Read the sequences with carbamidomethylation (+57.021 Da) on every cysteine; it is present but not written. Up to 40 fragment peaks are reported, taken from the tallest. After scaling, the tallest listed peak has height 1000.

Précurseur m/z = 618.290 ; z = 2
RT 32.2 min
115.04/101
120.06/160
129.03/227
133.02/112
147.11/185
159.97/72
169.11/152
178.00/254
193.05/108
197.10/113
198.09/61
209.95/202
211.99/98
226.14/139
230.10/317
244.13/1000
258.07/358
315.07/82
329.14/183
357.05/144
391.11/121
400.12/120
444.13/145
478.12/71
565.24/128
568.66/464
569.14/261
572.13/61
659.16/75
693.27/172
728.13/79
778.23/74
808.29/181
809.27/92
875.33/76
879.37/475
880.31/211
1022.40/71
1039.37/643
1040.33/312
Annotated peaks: y2 244.13, y9 1039.37, y8 879.37, y10++ 568.66, y9 13C 1040.33, y1-H2O 129.03, y8 13C 880.31, y1 147.11, a3 329.14, y7 808.29, y6 693.27, immonium F 120.06, a2 169.11, b3 357.05, y2-H2O 226.14, y5 565.24, y3 391.11, a4 400.12, b2 197.10, y7 13C 809.27, y9-NH3 1022.40, y4 478.12
First choice: VPCADQSSFPK [0.99]
Molecular formula: C53H82N14O18S; Calculated mass: 1234.5652 Da; Backbone bonds with an ion: 10 of 10; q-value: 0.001; Measured neutral mass: 1234.565 Da; Stretches of unproven order: none

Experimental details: The protease here was trypsin. Fragmentation type: HCD. Fragments were measured at unit resolution, so match them within 0.5 m/z.